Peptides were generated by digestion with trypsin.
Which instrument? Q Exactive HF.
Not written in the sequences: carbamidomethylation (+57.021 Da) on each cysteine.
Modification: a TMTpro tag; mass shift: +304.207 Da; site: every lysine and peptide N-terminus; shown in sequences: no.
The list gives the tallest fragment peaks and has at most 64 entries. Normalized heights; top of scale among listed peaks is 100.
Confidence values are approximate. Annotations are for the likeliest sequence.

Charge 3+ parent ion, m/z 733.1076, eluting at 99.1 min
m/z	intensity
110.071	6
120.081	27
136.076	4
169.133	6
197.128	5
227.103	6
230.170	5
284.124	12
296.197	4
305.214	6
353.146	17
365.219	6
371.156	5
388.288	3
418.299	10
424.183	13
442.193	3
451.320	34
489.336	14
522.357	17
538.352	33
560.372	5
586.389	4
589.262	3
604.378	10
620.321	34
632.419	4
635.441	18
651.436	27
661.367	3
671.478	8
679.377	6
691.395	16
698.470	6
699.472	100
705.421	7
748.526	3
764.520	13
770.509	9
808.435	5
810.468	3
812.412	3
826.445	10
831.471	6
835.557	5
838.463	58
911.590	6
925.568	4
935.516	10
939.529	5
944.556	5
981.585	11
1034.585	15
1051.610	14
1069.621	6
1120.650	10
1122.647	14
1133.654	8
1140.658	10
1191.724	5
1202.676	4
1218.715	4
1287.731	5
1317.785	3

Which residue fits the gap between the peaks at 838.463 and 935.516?
They sit 97.053 apart, and that matches proline (P) (residue mass 97.053).

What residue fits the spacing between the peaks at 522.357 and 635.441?
The distance between the peaks is 113.084, which fits the residue mass of leucine or isoleucine (L/I), 113.084.

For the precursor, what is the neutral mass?
By the relation M = (m/z − 1.00728) × 3, M is 2196.301 Da.

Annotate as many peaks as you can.
y1 at 451.320; y2 at 522.357; y3 at 635.441; y4 at 748.526; y5 at 835.557; b4 at 691.395; b5 at 838.463; b6 at 935.516; b7 at 1034.585; b8 at 1133.654; b9-H2O at 1202.676; a5 at 810.468; internal PVV at 296.197; Imm-F at 120.081; cleaved tag at 305.214

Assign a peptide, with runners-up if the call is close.
ADSLFPVVSAASIIAK
Reliability: confident, 99%

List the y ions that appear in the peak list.
y1, y2, y3, y4 and y5.

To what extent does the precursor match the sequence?
Theoretical m/z 733.1078; mass error -0.2 ppm.